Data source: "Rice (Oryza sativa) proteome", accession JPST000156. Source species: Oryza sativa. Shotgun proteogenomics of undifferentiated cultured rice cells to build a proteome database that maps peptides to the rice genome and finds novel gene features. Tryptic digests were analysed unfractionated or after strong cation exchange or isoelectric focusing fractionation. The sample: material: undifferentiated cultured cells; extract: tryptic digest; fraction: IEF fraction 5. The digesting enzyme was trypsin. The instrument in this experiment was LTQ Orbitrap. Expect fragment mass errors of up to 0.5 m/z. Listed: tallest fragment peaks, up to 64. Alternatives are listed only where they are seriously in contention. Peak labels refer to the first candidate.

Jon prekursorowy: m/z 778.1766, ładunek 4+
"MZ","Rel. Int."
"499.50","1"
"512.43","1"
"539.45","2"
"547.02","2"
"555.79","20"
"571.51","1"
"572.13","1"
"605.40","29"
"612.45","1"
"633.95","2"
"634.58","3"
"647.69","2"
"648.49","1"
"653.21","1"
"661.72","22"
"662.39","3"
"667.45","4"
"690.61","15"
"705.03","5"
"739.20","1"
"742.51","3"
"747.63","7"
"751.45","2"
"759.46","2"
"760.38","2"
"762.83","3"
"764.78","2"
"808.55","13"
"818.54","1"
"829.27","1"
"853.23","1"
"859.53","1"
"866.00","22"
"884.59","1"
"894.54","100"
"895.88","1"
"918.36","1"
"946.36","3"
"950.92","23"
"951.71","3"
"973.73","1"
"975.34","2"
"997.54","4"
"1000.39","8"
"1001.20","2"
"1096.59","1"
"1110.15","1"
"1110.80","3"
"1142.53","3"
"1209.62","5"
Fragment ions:
894.54 y16++
605.40 b10++
950.92 y17++
866.00 y15++
555.79 b9++
690.61 b12++
808.55 y14++
1000.39 y18++
1209.62 b10
667.45 y18+++
997.54 b8
634.58 y17+++
1110.80 b9
946.36 y25+++
1142.53 y10
Assignment: WSFRPPILIVIGDPTC[+57.0215]DPKPLQYALGR
ID confidence: strong, 90%
Mass error: +6.1 ppm
Intensity explained: 74%
Cleavages seen: 8 of 26
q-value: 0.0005
Measured neutral mass: 3108.677 Da